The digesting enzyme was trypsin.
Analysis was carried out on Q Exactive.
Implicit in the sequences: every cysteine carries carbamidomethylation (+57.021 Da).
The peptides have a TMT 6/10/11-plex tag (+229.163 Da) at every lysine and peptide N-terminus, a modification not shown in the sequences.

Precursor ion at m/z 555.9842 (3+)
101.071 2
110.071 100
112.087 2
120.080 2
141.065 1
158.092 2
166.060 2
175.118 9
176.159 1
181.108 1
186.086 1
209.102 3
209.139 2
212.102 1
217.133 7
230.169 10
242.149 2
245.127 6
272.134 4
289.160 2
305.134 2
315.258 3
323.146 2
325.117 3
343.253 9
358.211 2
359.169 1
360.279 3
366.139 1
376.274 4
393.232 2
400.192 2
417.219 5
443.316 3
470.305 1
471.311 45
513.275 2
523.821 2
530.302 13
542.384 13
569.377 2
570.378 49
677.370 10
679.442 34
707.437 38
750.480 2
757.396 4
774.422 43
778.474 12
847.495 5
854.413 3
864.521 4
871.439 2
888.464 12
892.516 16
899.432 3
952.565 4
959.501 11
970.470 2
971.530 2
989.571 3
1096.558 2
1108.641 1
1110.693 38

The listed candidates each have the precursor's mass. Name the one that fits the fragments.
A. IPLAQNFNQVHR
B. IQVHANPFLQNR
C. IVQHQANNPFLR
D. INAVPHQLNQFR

Answer: B

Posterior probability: 99%
Ions assigned: 110.071: imm(H) | 570.378: b3 | 471.311: b2 | 774.422: y6 | 707.437: b4 | 679.442: a4 | 892.516: b6 | 530.302: y4 | 542.384: a3 | 888.464: y7 | 778.474: b5 | 959.501: y8 | 230.169: tag ion | 677.370: y5 | 343.253: b1 | 175.118: y1 | 217.133: PF-CO internal | 245.127: PF internal | 417.219: y3 | 864.521: a6 | 757.396: y6-NH3 | 272.134: y2-NH3 | 443.316: a2 | 989.571: b7 | 209.102: HA internal | 315.258: a1 | 400.192: y3-NH3 | 158.092: y1-NH3 | 289.160: y2 | 101.071: imm(Q) | 871.439: y7-NH3 | 1096.558: y9 | 513.275: y4-NH3 | 120.080: imm(F) | 112.087: imm(R-NH3) | 750.480: a5 | 358.211: PFL internal | 323.146: HAN internal | 242.149: LQ internal | 181.108: HA-CO internal | 359.169: NPF internal | 186.086: AN internal | 212.102: NP internal